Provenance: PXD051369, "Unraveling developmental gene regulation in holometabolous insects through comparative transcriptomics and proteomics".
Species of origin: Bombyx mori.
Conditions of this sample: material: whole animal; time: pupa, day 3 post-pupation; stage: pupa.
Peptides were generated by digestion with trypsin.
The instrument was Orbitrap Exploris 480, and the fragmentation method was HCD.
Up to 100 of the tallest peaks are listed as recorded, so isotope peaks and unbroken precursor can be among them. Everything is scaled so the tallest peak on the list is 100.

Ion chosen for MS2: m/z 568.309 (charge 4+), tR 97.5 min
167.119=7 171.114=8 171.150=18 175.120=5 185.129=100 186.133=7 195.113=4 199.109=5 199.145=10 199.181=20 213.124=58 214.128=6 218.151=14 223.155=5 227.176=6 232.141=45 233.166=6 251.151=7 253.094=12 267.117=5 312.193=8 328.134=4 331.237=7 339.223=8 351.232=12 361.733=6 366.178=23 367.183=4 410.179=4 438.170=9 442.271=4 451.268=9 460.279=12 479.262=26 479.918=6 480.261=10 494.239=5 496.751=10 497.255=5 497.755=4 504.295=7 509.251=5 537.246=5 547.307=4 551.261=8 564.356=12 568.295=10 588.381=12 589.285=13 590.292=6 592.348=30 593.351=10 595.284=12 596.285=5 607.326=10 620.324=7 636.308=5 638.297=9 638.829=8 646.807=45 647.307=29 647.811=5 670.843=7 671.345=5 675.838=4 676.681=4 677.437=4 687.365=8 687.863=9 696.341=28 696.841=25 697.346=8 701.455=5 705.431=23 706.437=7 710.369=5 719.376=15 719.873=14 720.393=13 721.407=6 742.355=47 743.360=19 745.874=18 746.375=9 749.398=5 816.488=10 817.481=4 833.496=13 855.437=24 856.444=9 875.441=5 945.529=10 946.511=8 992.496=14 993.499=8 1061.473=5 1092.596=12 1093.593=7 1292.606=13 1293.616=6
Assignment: LLDHILQPTM(+15.99)FEDIKEIAK [near certain, 99%]
Modifications: oxidation on M10; Chemical formula: C103H168N24O31S; Bonds covered: 15 of 18; Observed mass: 2269.207 Da
Ions assigned: 592.348 -> b5 | 479.262 -> b4 | 705.431 -> b6 | 366.178 -> int(LDH) | 199.181 -> a2 | 719.376 -> y12^2 | 719.873 -> y12^2 13C | 218.151 -> y2 | 833.496 -> b7 | 351.232 -> y6^2 | 588.381 -> y5 | 460.279 -> y4 | 1092.596 -> y9 | 564.356 -> a5 | 945.529 -> y8 | 480.261 -> b4 13C | 593.351 -> b5 13C | 816.488 -> y7 | 451.268 -> a4 | 331.237 -> y3 | 620.324 -> y10^2 | 670.843 -> y11^2 | 706.437 -> b6 13C | 1093.593 -> y9 13C | 479.918 -> y12^3 | 227.176 -> b2 | 710.369 -> y12-18^2 | 671.345 -> y11^2 13C | 701.455 -> y6 | 442.271 -> y4-18 | 677.437 -> a6 | 367.183 -> int(LDH) 13C